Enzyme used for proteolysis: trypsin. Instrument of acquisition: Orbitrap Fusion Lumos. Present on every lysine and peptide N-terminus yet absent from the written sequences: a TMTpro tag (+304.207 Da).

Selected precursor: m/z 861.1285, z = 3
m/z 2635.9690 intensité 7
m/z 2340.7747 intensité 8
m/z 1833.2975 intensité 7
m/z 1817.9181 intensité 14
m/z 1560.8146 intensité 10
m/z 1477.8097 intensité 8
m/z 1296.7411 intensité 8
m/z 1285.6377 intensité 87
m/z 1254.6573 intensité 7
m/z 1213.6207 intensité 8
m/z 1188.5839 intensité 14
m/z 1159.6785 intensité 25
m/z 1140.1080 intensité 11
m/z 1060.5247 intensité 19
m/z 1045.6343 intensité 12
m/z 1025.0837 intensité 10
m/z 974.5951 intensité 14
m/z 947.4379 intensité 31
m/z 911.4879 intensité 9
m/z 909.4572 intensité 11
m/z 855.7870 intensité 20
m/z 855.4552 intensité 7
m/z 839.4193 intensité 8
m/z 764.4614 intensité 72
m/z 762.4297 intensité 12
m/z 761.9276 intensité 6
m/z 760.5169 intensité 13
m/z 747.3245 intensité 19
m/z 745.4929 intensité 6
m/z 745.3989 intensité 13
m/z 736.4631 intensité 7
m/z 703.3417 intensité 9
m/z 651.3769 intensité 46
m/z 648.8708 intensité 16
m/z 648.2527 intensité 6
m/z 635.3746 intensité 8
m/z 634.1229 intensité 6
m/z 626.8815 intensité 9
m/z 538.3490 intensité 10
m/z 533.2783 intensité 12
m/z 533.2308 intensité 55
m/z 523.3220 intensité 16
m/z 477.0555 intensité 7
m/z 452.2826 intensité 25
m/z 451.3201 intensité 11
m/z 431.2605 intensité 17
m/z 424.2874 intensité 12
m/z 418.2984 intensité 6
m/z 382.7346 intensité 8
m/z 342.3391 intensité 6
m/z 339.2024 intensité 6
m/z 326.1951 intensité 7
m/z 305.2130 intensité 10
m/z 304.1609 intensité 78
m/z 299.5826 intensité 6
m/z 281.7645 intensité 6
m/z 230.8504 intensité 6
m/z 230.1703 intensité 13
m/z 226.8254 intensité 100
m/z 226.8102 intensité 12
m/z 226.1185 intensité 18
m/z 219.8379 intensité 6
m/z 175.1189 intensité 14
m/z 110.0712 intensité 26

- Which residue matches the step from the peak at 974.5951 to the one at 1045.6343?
  Observed 71.0392, residue mass 71.0371, matched to alanine (A).

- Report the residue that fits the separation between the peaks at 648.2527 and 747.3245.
  Measured gap 99.0718 versus residue mass 99.0684: a match to valine (V).

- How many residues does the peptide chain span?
  Length: 21 residues.

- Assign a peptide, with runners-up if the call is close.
  FAQLPLANHPQITVVDGGDER (99%)

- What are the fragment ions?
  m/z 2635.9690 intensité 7 unassigned
m/z 2340.7747 intensité 8 unassigned
m/z 1833.2975 intensité 7 unassigned
m/z 1817.9181 intensité 14 y17
m/z 1560.8146 intensité 10 unassigned
m/z 1477.8097 intensité 8 unassigned
m/z 1296.7411 intensité 8 b9
m/z 1285.6377 intensité 87 y12
m/z 1254.6573 intensité 7 unassigned
m/z 1213.6207 intensité 8 unassigned
m/z 1188.5839 intensité 14 y11
m/z 1159.6785 intensité 25 b8
m/z 1140.1080 intensité 11 unassigned
m/z 1060.5247 intensité 19 y10
m/z 1045.6343 intensité 12 b7
m/z 1025.0837 intensité 10 b16²⁺
m/z 974.5951 intensité 14 b6
m/z 947.4379 intensité 31 y9
m/z 911.4879 intensité 9 unassigned
m/z 909.4572 intensité 11 y17²⁺
m/z 855.7870 intensité 20 parent-NH3³⁺ iso1
m/z 855.4552 intensité 7 parent-NH3³⁺
m/z 839.4193 intensité 8 unassigned
m/z 764.4614 intensité 72 b4
m/z 762.4297 intensité 12 unassigned
m/z 761.9276 intensité 6 unassigned
m/z 760.5169 intensité 13 unassigned
m/z 747.3245 intensité 19 y7
m/z 745.4929 intensité 6 unassigned
m/z 745.3989 intensité 13 unassigned
m/z 736.4631 intensité 7 a4
m/z 703.3417 intensité 9 y13-NH3²⁺
m/z 651.3769 intensité 46 b3
m/z 648.8708 intensité 16 b9²⁺
m/z 648.2527 intensité 6 y6
m/z 635.3746 intensité 8 unassigned
m/z 634.1229 intensité 6 unassigned
m/z 626.8815 intensité 9 unassigned
m/z 538.3490 intensité 10 unassigned
m/z 533.2783 intensité 12 int. PLANH
m/z 533.2308 intensité 55 y5
m/z 523.3220 intensité 16 b2
m/z 477.0555 intensité 7 unassigned
m/z 452.2826 intensité 25 b1
m/z 451.3201 intensité 11 unassigned
m/z 431.2605 intensité 17 unassigned
m/z 424.2874 intensité 12 a1
m/z 418.2984 intensité 6 unassigned
m/z 382.7346 intensité 8 unassigned
m/z 342.3391 intensité 6 unassigned
m/z 339.2024 intensité 6 int. QLP
m/z 326.1951 intensité 7 unassigned
m/z 305.2130 intensité 10 whole tag
m/z 304.1609 intensité 78 y2
m/z 299.5826 intensité 6 unassigned
m/z 281.7645 intensité 6 unassigned
m/z 230.8504 intensité 6 unassigned
m/z 230.1703 intensité 13 unassigned
m/z 226.8254 intensité 100 unassigned
m/z 226.8102 intensité 12 unassigned
m/z 226.1185 intensité 18 int. PQ
m/z 219.8379 intensité 6 unassigned
m/z 175.1189 intensité 14 y1
m/z 110.0712 intensité 26 imm H